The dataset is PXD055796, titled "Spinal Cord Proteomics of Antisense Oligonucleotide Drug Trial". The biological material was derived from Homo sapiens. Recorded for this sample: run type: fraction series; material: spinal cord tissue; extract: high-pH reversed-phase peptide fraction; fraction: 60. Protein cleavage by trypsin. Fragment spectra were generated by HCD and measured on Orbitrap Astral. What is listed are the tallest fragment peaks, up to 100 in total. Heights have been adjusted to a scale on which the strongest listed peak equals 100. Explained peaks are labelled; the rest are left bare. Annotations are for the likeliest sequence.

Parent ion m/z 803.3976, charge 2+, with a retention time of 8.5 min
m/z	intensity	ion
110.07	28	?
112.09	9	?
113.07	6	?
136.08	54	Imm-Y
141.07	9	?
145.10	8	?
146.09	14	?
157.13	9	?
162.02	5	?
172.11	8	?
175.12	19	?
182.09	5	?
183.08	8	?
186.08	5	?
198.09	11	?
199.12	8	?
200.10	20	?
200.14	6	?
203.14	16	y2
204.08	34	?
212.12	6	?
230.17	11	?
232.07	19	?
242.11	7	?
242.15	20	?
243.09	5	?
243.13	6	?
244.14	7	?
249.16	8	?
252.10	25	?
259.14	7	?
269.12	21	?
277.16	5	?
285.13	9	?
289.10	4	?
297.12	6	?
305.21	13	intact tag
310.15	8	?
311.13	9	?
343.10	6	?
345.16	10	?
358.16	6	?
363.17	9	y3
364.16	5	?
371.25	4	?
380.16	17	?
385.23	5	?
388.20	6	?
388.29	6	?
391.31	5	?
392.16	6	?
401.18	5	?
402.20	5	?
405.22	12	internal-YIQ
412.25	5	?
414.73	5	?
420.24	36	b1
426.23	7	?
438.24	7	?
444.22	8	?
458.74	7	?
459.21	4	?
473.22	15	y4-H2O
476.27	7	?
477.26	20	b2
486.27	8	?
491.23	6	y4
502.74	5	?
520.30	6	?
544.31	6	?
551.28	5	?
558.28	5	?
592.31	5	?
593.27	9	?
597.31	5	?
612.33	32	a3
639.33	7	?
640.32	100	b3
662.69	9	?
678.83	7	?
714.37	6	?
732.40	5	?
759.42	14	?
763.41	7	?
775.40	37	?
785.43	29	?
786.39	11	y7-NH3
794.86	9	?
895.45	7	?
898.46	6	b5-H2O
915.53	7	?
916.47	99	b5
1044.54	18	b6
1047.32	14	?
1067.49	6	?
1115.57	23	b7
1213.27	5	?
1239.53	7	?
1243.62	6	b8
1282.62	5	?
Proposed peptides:
1. [TMTpro]-DGYYIQAQC[Carbamidomethyl]AI [almost certain]
PTMs: a TMTpro tag on the N-terminus and carbamidomethylation on C9; Chemical formula: C65[13C]7H109N15[15N]2O22S; Protein match: GTP-binding nuclear protein Ran (RAN, P62826); Species: Homo sapiens; Precursor neutral mass: 1604.781 Da; Specificity: one end was not made by the enzyme; Residues the ladder does not order: Y4-I5, A10-I11